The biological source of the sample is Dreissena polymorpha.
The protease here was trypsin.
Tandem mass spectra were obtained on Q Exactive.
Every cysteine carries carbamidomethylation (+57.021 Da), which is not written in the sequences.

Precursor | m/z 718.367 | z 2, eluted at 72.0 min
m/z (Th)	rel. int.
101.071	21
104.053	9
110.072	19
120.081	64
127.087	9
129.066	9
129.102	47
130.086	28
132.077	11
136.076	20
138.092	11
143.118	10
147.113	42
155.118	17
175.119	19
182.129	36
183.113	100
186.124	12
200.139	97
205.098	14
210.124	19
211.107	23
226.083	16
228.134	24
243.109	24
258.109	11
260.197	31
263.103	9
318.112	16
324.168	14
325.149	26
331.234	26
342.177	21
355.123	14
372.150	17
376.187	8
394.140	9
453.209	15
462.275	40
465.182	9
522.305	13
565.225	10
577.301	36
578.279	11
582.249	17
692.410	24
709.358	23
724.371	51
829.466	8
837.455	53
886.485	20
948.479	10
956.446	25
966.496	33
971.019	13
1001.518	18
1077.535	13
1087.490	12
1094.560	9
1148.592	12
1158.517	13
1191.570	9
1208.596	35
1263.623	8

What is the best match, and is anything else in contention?
QVNQELFDMALK 99%

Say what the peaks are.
[(200.139, "a2"), (120.081, "immonium F"), (837.455, "y7"), (724.371, "y6"), (129.102, "y1-H2O"), (147.113, "y1"), (462.275, "y4"), (577.301, "y5"), (1208.596, "y10"), (966.496, "y8"), (260.197, "y2"), (130.086, "y1-NH3"), (331.234, "y3"), (325.149, "b3-NH3"), (956.446, "b8-H2O"), (228.134, "b2"), (243.109, "NQ internal"), (709.358, "precursor-H2O^2+"), (211.107, "b2-NH3"), (101.071, "a1"), (342.177, "b3"), (210.124, "b2-H2O"), (372.150, "NQE internal"), (582.249, "b5-NH3"), (318.112, "DMA internal"), (453.209, "b4-NH3"), (324.168, "b3-H2O"), (1077.535, "y9-NH3"), (1158.517, "b10-H2O"), (1087.490, "b9-H2O"), (258.109, "QE internal"), (948.479, "y8-H2O"), (263.103, "FD internal"), (104.053, "immonium M"), (1191.570, "y10-NH3"), (465.182, "FDMA internal"), (394.140, "FDM internal"), (1094.560, "y9"), (376.187, "LFD internal")]